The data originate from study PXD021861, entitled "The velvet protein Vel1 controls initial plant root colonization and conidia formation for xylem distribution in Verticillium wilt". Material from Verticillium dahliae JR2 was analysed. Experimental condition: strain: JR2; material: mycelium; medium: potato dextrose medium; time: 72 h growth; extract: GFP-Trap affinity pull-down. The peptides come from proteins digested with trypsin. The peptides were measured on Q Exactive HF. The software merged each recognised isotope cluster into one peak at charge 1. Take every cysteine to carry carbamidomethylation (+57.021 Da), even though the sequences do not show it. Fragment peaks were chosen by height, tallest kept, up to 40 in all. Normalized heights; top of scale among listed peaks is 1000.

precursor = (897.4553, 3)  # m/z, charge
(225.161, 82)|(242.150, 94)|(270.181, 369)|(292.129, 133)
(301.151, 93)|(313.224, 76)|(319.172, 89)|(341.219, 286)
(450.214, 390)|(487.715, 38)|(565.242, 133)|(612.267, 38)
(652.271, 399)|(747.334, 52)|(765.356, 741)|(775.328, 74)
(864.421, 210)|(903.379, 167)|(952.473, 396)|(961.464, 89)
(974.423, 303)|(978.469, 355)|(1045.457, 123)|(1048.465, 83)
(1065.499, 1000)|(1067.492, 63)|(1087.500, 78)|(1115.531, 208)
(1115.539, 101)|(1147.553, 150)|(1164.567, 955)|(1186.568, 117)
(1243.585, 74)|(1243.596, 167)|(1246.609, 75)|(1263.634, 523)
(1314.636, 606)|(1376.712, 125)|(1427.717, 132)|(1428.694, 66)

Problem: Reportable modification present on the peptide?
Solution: Yes. Reportable: deamidation on N8.

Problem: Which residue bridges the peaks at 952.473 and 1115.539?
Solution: With a residue mass of 163.063, tyrosine (Y) matches the gap of 163.066.

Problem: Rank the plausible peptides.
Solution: VAVAPDGN(+0.98)GGLYQALVVSNVLSDMGSR [0.90]

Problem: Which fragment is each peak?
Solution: {"319.172": "y(3)", "450.214": "y(4)", "565.242": "y(5)", "652.271": "y(6)", "765.356": "y(7)", "864.421": "y(8)", "978.469": "y(9)", "1065.499": "y(10)", "1164.567": "y(11)", "1263.634": "y(12)", "1376.712": "y(13)", "270.181": "b(3)", "341.219": "b(4)", "952.473": "b(11)", "1115.539": "b(12)", "1243.596": "b(13)", "1314.636": "b(14)", "1427.717": "b(15)", "1048.465": "y(10)-NH3", "1246.609": "y(12)-NH3", "313.224": "a(4)", "242.150": "int(AVA)", "292.129": "int(YQ)", "301.151": "int(VSN)"}

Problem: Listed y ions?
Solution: y3, y4, y5, y6, y7, y8, y9, y10, y11, y12 and y13.

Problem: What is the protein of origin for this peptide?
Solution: UDP-N-acetylglucosamine diphosphorylase (BJF96_g807, A0A2J8F5S4), residues 242 to 268.

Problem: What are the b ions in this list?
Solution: b3, b4, b11, b12, b13, b14 and b15.